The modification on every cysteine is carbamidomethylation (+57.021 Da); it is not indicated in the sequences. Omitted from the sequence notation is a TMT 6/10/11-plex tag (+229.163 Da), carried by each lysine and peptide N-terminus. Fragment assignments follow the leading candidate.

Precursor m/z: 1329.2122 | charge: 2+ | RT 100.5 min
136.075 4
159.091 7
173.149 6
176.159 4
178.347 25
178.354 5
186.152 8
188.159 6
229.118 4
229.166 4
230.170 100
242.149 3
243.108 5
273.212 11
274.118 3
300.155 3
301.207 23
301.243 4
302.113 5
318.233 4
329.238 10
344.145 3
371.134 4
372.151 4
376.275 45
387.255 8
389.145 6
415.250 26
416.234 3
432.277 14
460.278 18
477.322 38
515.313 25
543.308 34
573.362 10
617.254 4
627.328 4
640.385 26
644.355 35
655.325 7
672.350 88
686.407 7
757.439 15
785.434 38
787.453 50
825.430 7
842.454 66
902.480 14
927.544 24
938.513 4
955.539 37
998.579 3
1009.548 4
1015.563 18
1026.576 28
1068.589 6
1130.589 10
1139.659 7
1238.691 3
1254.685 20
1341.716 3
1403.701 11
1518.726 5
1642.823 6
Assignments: 376.275 is y1 +K, 686.407 is y3 +YF, 1068.589 is y7, 1238.691 is y9 +GL, 329.238 is b1 +V, 460.278 is b2 +M, 573.362 is b3 +L, 301.243 is a1, 136.075 is immonium Y, 230.170 is intact tag
Putative peptide: VMLPGQCQYLGLPVADYFK (fairly high)
Protein match: ERI1 exoribonuclease 3 (ERI3, O43414) | Measured neutral mass: 2656.410 Da | Order not fixed by the main ion series: P4-L10, G11-L12, P13-D16, Y17-F18

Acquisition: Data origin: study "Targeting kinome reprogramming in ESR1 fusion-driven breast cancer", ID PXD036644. The study's record names Homo sapiens and Mus musculus. Experimental condition: material: patient-derived xenograft tumor; clinical group: ER-positive breast cancer; fraction: 05. Digestion was done with trypsin. Acquired on LTQ Orbitrap with HCD.